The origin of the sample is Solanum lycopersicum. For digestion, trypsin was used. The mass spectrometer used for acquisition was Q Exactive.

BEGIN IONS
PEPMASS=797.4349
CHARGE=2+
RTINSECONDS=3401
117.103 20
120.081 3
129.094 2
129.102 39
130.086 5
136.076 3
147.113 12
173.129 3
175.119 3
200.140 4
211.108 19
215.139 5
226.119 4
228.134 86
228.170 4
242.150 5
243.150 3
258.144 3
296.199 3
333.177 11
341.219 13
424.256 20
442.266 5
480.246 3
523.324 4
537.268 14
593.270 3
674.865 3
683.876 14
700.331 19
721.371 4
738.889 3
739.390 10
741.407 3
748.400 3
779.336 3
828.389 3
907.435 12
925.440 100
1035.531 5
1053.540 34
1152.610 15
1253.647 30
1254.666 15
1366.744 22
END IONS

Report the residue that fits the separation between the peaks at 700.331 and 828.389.
Spacing 128.058 -> glutamine (Q), residue mass 128.059.

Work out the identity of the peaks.
- y1, 147.11
- y3, 333.18
- y4, 480.25
- y5, 537.27
- y6, 700.33
- y7, 828.39
- y8, 925.44
- y9, 1053.54
- y10, 1152.61
- y11, 1253.65
- y12, 1366.74
- y12++, 683.88
- b2, 228.13
- b3, 341.22
- b4, 442.27
- y1-H2O, 129.10
- y1-NH3, 130.09
- y2-H2O, 258.14
- y8-H2O, 907.44
- y9-H2O, 1035.53
- y12-H2O++, 674.87
- y13-H2O++, 738.89
- y13-NH3++, 739.39
- b2-NH3, 211.11
- b4-H2O, 424.26
- b5-H2O, 523.32
- a2, 200.14
- int. LT, 215.14
- int. PQ, 226.12
- int. VK, 228.17
- int. QL, 242.15
- int. PQYGF, 593.27
- immonium F, 120.08
- immonium Y, 136.08

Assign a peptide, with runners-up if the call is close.
VQLTVKPQYGFGEK - 99%